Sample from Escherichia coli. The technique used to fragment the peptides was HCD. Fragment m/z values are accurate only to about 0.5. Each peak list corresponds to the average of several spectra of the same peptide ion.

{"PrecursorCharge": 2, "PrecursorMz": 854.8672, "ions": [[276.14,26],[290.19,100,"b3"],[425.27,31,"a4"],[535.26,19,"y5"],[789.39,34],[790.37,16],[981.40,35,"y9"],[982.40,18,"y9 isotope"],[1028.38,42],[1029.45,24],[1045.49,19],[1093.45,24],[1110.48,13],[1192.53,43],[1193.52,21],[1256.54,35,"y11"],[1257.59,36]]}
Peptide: FAAYFQQGNM[Oxidation]ESN[Deamidated]GK
Confidence: 80%
Alternative assignments: FAAYFQQGN[Deamidated]M[Oxidation]ESNGK, 10%
Too few site-determining ions to place the modification firmly.
From protein: Glucose-6-phosphate isomerase (pgi, P0A6T1)
Position in protein: 345-359
Protein's organism: Escherichia coli